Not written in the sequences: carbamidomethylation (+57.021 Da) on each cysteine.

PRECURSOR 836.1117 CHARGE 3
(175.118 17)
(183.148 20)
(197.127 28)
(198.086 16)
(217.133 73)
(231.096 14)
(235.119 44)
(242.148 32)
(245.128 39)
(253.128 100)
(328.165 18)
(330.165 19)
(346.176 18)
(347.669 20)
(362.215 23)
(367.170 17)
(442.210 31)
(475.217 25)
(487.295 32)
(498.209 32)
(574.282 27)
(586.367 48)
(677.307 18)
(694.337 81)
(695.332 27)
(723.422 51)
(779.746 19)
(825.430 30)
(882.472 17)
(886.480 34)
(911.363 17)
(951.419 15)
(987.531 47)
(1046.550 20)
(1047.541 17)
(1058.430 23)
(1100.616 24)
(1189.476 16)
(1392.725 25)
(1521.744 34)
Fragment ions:
y1 175.118
int. PFT-H2O 328.165
int. TEV 330.165
int. PFT 346.176
y6++ 362.215
int. PFTE 475.217
y4 487.295
int. PFTEV 574.282
y5 586.367
y6 723.422
y13++ 825.430
y7 886.480
y8 987.531
y17++ 1046.550
y9 1100.616
y11 1392.725
Sequence: GIPFTEVLKEYELTYHVQLAR, 0.99
Modified residues: none
Molecular formula: C117H180N28O33
Explained intensity: 38%
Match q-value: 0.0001

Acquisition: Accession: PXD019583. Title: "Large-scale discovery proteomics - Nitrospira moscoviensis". Organism of origin: Nitrospira moscoviensis. The sample: run type: fraction series; strain: M-1; genome: NZ_CP011801.1; material: cells; medium: NOB mineral salts medium with nitrite; setting: membrane bioreactor, steady state; extract: soluble protein fraction, high pH reversed-phase fractionated; fraction: high pH fraction 7. enzyme=trypsin. The instrument was Q Exactive.